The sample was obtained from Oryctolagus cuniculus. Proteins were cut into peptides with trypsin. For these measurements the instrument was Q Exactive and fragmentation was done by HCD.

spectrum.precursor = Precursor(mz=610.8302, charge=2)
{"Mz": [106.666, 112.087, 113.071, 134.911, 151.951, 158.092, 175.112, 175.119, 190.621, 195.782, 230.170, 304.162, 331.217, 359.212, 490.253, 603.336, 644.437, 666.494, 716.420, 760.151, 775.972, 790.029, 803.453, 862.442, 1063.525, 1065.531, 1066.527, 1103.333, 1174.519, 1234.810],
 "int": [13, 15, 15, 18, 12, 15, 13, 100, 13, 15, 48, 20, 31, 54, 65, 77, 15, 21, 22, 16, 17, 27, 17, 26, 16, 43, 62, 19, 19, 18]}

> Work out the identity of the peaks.
y1 +R (175.119); y2 +E (304.162); y7 (862.442); b1 +(tmt)-E (359.212); b2 +M (490.253); b3 +L (603.336); b4 +I (716.420); b5 +S (803.453); y1-NH3 (158.092); a1 (331.217); R-NH3 immonium (112.087); cleaved tag (230.170)

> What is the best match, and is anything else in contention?
(tmt)-EMLISNER [99%]